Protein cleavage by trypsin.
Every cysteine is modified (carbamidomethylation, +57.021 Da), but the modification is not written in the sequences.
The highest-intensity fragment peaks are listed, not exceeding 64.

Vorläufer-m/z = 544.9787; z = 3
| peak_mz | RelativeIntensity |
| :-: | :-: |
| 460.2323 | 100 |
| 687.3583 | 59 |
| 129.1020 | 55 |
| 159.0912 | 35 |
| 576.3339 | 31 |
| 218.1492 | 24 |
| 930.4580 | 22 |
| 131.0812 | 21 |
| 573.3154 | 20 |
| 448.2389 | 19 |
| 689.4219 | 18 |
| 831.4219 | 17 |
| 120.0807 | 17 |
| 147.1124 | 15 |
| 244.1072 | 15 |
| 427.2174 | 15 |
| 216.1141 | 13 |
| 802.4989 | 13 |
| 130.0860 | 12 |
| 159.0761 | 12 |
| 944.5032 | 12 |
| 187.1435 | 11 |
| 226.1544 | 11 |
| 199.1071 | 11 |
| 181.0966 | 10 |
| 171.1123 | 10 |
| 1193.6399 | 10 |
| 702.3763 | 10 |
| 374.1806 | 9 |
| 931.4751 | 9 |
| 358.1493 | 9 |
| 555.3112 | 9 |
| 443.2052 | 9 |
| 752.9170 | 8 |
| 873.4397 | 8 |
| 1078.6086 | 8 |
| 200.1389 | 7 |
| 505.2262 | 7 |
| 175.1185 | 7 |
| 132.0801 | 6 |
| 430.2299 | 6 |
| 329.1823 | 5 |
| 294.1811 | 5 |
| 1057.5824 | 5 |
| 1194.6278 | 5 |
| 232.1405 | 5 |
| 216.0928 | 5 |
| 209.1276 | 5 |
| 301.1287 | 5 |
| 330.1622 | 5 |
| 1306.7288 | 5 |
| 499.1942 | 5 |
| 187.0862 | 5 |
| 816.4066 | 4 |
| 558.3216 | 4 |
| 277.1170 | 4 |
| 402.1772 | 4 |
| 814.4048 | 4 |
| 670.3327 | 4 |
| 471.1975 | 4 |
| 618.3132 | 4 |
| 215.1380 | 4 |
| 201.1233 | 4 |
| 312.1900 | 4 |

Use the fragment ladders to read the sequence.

A precursor at m/z 544.9787 with charge 3+ means a neutral mass of 1631.914 Da.

The y series goes from the C-terminus, and its starting value is water plus a proton (19.018):
y1 147.1124: +128.0946 = K
y2 218.1492: +71.0368 = A
y4 448.2389: +230.0897 = a gap, perhaps E + T, or M + V
y5 576.3339: +128.0950 = K
y6 689.4219: +113.0880 = L/I
y7 802.4989: +113.0770 = L/I
y9 1078.6086: +276.1097 = a gap, perhaps E + F
y10 1193.6399: +115.0313 = D
y11 1306.7288: +113.0889 = L/I
MH+ exceeds the last y ion by 326.19, corresponding to an unread stretch

We read the b series from the N-terminus, starting from a proton (1.007):
b2 226.1544: +225.1471 = a gap, perhaps K + P
b 555.3112: +329.1568 = an unread stretch
b 702.3763: +147.0651 = F
b 831.4219: +129.0456 = E
b 944.5032: +113.0813 = L/I
b 1057.5824: +113.0792 = L/I

Given the precursor mass, the b ion at 226.1544 and the y ion at 1306.7288 break bonds that are 101.05 apart: T

These steps get as far as [gap 225.1471]TLDFELLK[gap 230.0897]AK, leaving the gaps open. L stands for leucine or isoleucine, which have the same mass.

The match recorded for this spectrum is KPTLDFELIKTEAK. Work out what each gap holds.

KP accounts for the 225.1471 gap (calc. 225.148).
TE accounts for the 230.0897 gap (calc. 230.090).
Whole peptide: calculated 1631.913 Da, measured 1631.914.

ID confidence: high
Annotated peaks: y1 (147.1124); y2 (218.1492); y4 (448.2389); y5 (576.3339); y6 (689.4219); y7 (802.4989); y9 (1078.6086); y10 (1193.6399); y11 (1306.7288); y13(2+) (752.9170); b2 (226.1544); b5 (555.3112); b6 (702.3763); b7 (831.4219); b8 (944.5032); b9 (1057.5824); y1-18 (129.1020); y1-17 (130.0860); y2-18 (200.1389); y2-17 (201.1233); y3-18 (329.1823); y3-17 (330.1622); y4-18 (430.2299); y5-18 (558.3216); b2-17 (209.1276); b7-17 (814.4048); internal-PTL-18 (294.1811); internal-PTL (312.1900); internal-PTLD (427.2174); internal-LDFE (505.2262); F immonium (120.0807)